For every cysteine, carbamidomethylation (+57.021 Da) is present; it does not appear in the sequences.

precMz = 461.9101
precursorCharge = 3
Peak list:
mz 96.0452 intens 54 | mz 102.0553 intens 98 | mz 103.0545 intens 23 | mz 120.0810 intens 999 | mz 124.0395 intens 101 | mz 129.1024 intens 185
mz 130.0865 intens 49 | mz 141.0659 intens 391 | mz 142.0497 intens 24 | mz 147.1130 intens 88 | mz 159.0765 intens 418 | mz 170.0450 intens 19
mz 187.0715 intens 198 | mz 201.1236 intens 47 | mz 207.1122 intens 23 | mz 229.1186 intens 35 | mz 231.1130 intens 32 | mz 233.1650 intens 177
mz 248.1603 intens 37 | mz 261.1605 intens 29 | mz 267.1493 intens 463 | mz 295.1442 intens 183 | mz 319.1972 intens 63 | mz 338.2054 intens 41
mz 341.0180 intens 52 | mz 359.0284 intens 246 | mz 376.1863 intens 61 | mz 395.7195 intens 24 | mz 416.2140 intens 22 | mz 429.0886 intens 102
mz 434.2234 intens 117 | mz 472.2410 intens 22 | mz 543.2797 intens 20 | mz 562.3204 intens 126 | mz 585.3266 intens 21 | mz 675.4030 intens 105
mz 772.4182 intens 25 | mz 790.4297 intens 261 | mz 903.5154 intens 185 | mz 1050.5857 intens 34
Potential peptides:
1) GEFFIDIKDATK [0.99]
Mods: none
Calculated mass: 1382.7082 Da
Precursor mass error: +0.2 ppm
Explained intensity: 79%
Backbone bonds with an ion: 10 of 11
Observed mass: 1382.708 Da
Residues whose order the peaks leave open: G1-E2
Identified fragments:
imm. E: 102.0553
imm. F: 120.0810
y1-H2O: 129.1024
y1-NH3: 130.0865
y1: 147.1130
a2: 159.0765
b2: 187.0715
internal-ID-CO: 201.1236
internal-ID: 229.1186
internal-FI-CO: 233.1650
y2: 248.1603
internal-FI: 261.1605
internal-FF-CO: 267.1493
internal-FF: 295.1442
y3: 319.1972
y6++: 338.2054
internal-FID: 376.1863
y7++: 395.7195
y4-H2O: 416.2140
y4: 434.2234
internal-DIKD: 472.2410
y5: 562.3204
y6: 675.4030
y7-H2O: 772.4182
y7: 790.4297
y8: 903.5154
y9: 1050.5857

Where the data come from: The sample was sourced from Verticillium dahliae JR2. Sample details: strain: JR2; material: mycelium; medium: potato dextrose medium; time: 5 days growth; extract: GFP-Trap pull-down eluate. Protein digestion was performed with trypsin. The mass spectrometer used for acquisition was Q Exactive HF. Fragment m/z values are singly charged equivalents where a charge could be assigned, and as recorded otherwise.